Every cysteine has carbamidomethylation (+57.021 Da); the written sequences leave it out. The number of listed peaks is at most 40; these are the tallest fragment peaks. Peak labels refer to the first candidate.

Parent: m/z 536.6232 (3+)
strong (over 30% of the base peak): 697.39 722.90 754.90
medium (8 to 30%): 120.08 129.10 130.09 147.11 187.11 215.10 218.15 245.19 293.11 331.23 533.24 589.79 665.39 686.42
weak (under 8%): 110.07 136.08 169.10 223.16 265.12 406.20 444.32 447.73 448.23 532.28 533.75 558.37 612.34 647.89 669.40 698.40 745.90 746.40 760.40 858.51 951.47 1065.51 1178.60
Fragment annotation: 147.11 -> y1+ +K | 218.15 -> y2+ +A | 331.23 -> y3+ +L | 444.32 -> y4+ +L | 558.37 -> y5+ +N | 686.42 -> y6+ +Q | 612.34 -> y10++ | 697.39 -> y12++ +GI | 754.90 -> y13++ +D | 215.10 -> b2+ +VD | 129.10 -> y1-H2O+ | 130.09 -> y1-NH3+ | 669.40 -> y6-NH3+ | 665.39 -> y12-CH4SO++ | 722.90 -> y13-CH4SO++ | 745.90 -> y13-H2O++ | 187.11 -> a2+ | 120.08 -> imm F | 746.40 -> y13-H2O++ isotope
Peptide: VDGIRM[Oxidation]SFQNLLAK
Conf.: 99%
Chemical formula: C70H118N20O21S
Intensity explained: 71%
Backbone bonds with an ion: 9 of 13
From protein: AP-3 complex subunit delta-1 (AP3D1, O14617)
Protein positions: 1074-1087
Measured neutral mass: 1606.848 Da
Residues the ladder does not order: G3-I4, R5-F8

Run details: Sample source (organism): Homo sapiens. Digestion: trypsin. The experiment used HCD for fragmentation.